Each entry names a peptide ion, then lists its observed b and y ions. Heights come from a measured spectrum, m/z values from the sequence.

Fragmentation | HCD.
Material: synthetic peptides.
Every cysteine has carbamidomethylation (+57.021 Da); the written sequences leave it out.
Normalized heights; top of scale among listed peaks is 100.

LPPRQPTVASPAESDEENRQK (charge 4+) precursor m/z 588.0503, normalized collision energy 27
#1 [147.1128,1%] y(1)
#2 [211.1441,9%] b(2)
#3 [296.6819,1%] b(5)++
#4 [337.6826,1%] y(5)++
#5 [345.2083,1%] b(6)++
#6 [395.7321,2%] b(7)++
#7 [402.2039,2%] y(6)++
#8 [431.2725,1%] y(3)
#9 [434.8689,4%] y(11)+++
#10 [445.2664,3%] b(8)++
#11 [463.8795,1%] y(12)+++
#12 [480.7849,2%] b(9)++
#13 [503.2334,1%] y(8)++
#14 [524.3009,1%] b(10)++
#15 [545.3154,1%] y(4)
#16 [567.7547,1%] y(9)++
#17 [586.6149,1%] y(16)+++
#18 [592.3566,1%] b(5)
#19 [603.2733,1%] y(10)++
#20 [608.3458,1%] b(12)++
#21 [651.7997,13%] y(11)++
#22 [672.8671,1%] b(13)++
#23 [674.3580,1%] y(5)
#24 [681.3348,1%] y(18)+++
#25 [695.3157,6%] y(12)++
#26 [713.6857,100%] y(19)+++
#27 [730.8342,11%] y(13)++
#28 [746.0366,17%] y(20)+++
#29 [780.3685,5%] y(14)++
#30 [790.4570,1%] b(7)
#31 [803.4006,1%] y(6)
#32 [830.8923,1%] y(15)++
#33 [879.4186,1%] y(16)++
#34 [889.5254,1%] b(8)
#35 [918.4276,1%] y(7)
#36 [943.4479,1%] y(17)++
#37 [960.5625,1%] b(9)
#38 [1005.4596,1%] y(8)
#39 [1047.5946,1%] b(10)
#40 [1134.5022,1%] y(9)
#41 [1302.5920,1%] y(11)

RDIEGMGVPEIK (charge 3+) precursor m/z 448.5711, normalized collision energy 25
#1 [147.1128,11%] y(1)
#2 [243.6497,16%] y(4)++
#3 [257.6346,3%] b(4)++
#4 [260.1969,17%] y(2)
#5 [272.1353,3%] b(2)
#6 [286.1454,2%] b(5)++
#7 [293.1840,1%] y(5)++
#8 [351.6656,2%] b(6)++
#9 [380.1763,5%] b(7)++
#10 [385.2194,11%] b(3)
#11 [387.2149,2%] y(7)++
#12 [389.2395,1%] y(3)
#13 [415.7257,3%] y(8)++
#14 [478.2369,2%] b(9)++
#15 [486.2922,100%] y(4)
#16 [514.2620,13%] b(4)
#17 [542.7582,4%] b(10)++
#18 [571.2834,69%] b(5)
#19 [585.3607,5%] y(5)
#20 [599.3002,1%] b(11)++
#21 [642.3821,50%] y(6)
#22 [702.3239,11%] b(6)
#23 [759.3454,63%] b(7)
#24 [773.4226,3%] y(7)
#25 [830.4440,6%] y(8)
#26 [858.4138,6%] b(8)
#27 [1084.5092,1%] b(10)
#28 [1197.5933,1%] b(11)

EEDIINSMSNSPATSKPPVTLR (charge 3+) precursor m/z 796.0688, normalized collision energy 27
#1 [175.1190,18%] y(1)
#2 [259.0925,7%] b(2)
#3 [374.1194,35%] b(3)
#4 [389.2507,4%] y(3)
#5 [487.2035,25%] b(4)
#6 [583.8482,11%] y(11)++
#7 [600.2875,8%] b(5)
#8 [627.3643,5%] y(12)++
#9 [682.4246,38%] y(6)
#10 [684.3857,12%] y(13)++
#11 [727.9017,26%] y(14)++
#12 [793.4219,19%] y(15)++
#13 [836.9380,37%] y(16)++
#14 [893.9595,100%] y(17)++
#15 [950.5015,58%] y(18)++

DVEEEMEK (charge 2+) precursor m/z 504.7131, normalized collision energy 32
#1 [147.1128,7%] y(1)
#2 [215.1026,28%] b(2)
#3 [276.1554,11%] y(2)
#4 [344.1452,2%] b(3)
#5 [407.1959,14%] y(3)
#6 [447.1997,1%] y(7)++
#7 [473.1878,1%] b(4)
#8 [536.2385,13%] y(4)
#9 [602.2304,1%] b(5)
#10 [665.2811,25%] y(5)
#11 [794.3237,100%] y(6)
#12 [893.3921,1%] y(7)

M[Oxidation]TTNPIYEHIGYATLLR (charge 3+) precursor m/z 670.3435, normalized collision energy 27
#1 [175.1190,4%] y(1)
#2 [249.0903,32%] b(2)
#3 [288.2030,1%] y(2)
#4 [350.1380,4%] b(3)
#5 [401.2871,1%] y(3)
#6 [453.7740,1%] y(8)++
#7 [464.1810,6%] b(4)
#8 [502.3347,4%] y(4)
#9 [522.3035,8%] y(9)++
#10 [552.2449,5%] b(9)++
#11 [561.2337,1%] b(5)
#12 [573.3719,6%] y(5)
#13 [586.8248,5%] y(10)++
#14 [608.7870,2%] b(10)++
#15 [668.3564,21%] y(11)++
#16 [674.3178,2%] b(6)
#17 [724.8984,8%] y(12)++
#18 [736.4352,6%] y(6)
#19 [773.4248,100%] y(13)++
#20 [793.4567,42%] y(7)
#21 [830.4463,32%] y(14)++
#22 [837.3811,1%] b(7)
#23 [880.9702,35%] y(15)++
#24 [906.5407,15%] y(8)
#25 [931.4940,9%] y(16)++
#26 [966.4237,1%] b(8)
#27 [1043.5996,8%] y(9)
#28 [1172.6422,6%] y(10)
#29 [1335.7056,7%] y(11)
#30 [1448.7897,1%] y(12)

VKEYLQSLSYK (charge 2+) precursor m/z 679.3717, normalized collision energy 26
#1 [147.1128,29%] y(1)
#2 [228.1707,48%] b(2)
#3 [310.1761,13%] y(2)
#4 [357.2133,32%] b(3)
#5 [397.2082,16%] y(3)
#6 [520.2766,8%] b(4)
#7 [597.3243,19%] y(5)
#8 [629.8375,81%] y(10)++
#9 [725.3828,27%] y(6)
#10 [838.4669,36%] y(7)
#11 [1001.5302,43%] y(8)
#12 [1130.5729,100%] y(9)

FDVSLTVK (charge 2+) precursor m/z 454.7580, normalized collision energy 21
#1 [147.1128,9%] y(1)
#2 [246.1812,5%] y(2)
#3 [263.1026,76%] b(2)
#4 [323.7103,3%] y(6)++
#5 [347.2289,19%] y(3)
#6 [362.1711,11%] b(3)
#7 [449.2031,6%] b(4)
#8 [460.3130,14%] y(4)
#9 [547.3450,54%] y(5)
#10 [562.2871,5%] b(5)
#11 [646.4134,100%] y(6)
#12 [663.3348,1%] b(6)
#13 [761.4404,49%] y(7)

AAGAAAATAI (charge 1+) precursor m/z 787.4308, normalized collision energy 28
#1 [143.0815,2%] b(2)
#2 [200.1030,7%] b(3)
#3 [203.1390,5%] y(2)
#4 [271.1401,24%] b(4)
#5 [304.1867,6%] y(3)
#6 [342.1772,64%] b(5)
#7 [375.2238,3%] y(4)
#8 [413.2143,100%] b(6)
#9 [446.2609,7%] y(5)
#10 [484.2514,51%] b(7)
#11 [517.2980,3%] y(6)
#12 [585.2991,35%] b(8)
#13 [645.3566,1%] y(8)
#14 [656.3362,14%] b(9)

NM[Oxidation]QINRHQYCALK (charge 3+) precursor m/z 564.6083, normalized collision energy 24
#1 [147.1128,26%] y(1)
#2 [262.0856,24%] b(2)
#3 [503.2282,4%] b(4)
#4 [519.7485,16%] b(8)++
#5 [538.2769,17%] y(8)++
#6 [595.2984,33%] y(9)++
#7 [601.2802,6%] b(9)++
#8 [651.8404,35%] y(10)++
#9 [654.3279,13%] y(5)
#10 [681.2955,4%] b(10)++
#11 [715.8697,100%] y(11)++
#12 [716.8141,42%] b(11)++
#13 [773.3561,46%] b(12)++
#14 [773.3723,46%] b(6)
#15 [782.3865,18%] y(6)
#16 [789.3874,5%] y(12)++

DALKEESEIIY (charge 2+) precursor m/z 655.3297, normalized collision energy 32
#1 [182.0812,67%] y(1)
#2 [187.0713,10%] b(2)
#3 [295.1652,56%] y(2)
#4 [300.1554,8%] b(3)
#5 [387.1874,4%] b(7)++
#6 [408.2493,1%] y(3)
#7 [428.2504,7%] b(4)
#8 [451.7087,5%] b(8)++
#9 [557.2930,15%] b(5)
#10 [686.3356,21%] b(6)
#11 [773.3676,10%] b(7)
#12 [902.4102,100%] b(8)
#13 [1010.5041,2%] y(8)
#14 [1015.4942,68%] b(9)
#15 [1128.5782,5%] b(10)

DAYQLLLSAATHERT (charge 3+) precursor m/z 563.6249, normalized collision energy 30
#1 [120.0655,3%] y(1)
#2 [187.0713,33%] b(2)
#3 [271.6377,4%] y(4)++
#4 [276.1666,8%] y(2)
#5 [322.1616,4%] y(5)++
#6 [350.1347,25%] b(3)
#7 [357.6801,7%] y(6)++
#8 [393.1987,13%] y(7)++
#9 [405.2092,31%] y(3)
#10 [436.7147,56%] y(8)++
#11 [478.1932,14%] b(4)
#12 [493.2567,75%] y(9)++
#13 [542.2681,23%] y(4)
#14 [549.7988,69%] y(10)++
#15 [591.2773,9%] b(5)
#16 [606.3408,100%] y(11)++
#17 [643.3158,28%] y(5)
#18 [670.3701,32%] y(12)++
#19 [704.3614,3%] b(6)
#20 [714.3529,35%] y(6)
#21 [751.9017,20%] y(13)++
#22 [785.3900,30%] y(7)
#23 [785.4046,30%] b(14)++
#24 [872.4221,79%] y(8)
#25 [985.5061,41%] y(9)
#26 [1098.5902,18%] y(10)
#27 [1211.6743,6%] y(11)

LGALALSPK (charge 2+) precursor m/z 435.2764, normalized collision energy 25
#1 [147.1128,2%] y(1)
#2 [171.1128,43%] b(2)
#3 [242.1499,37%] b(3)
#4 [244.1656,17%] y(2)
#5 [258.1630,1%] y(5)++
#6 [314.7050,2%] y(6)++
#7 [331.1976,17%] y(3)
#8 [350.2236,3%] y(7)++
#9 [355.2340,5%] b(4)
#10 [378.7343,1%] y(8)++
#11 [426.2711,12%] b(5)
#12 [444.2816,15%] y(4)
#13 [515.3188,58%] y(5)
#14 [539.3552,1%] b(6)
#15 [626.3872,1%] b(7)
#16 [628.4028,37%] y(6)
#17 [699.4399,42%] y(7)
#18 [756.4614,100%] y(8)

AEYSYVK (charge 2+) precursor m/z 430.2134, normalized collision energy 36
#1 [147.1128,86%] y(1)
#2 [201.0870,57%] b(2)
#3 [246.1812,100%] y(2)
#4 [330.1736,1%] y(5)++
#5 [364.1503,1%] b(3)
#6 [409.2445,37%] y(3)
#7 [496.2766,60%] y(4)
#8 [659.3399,38%] y(5)
#9 [788.3825,6%] y(6)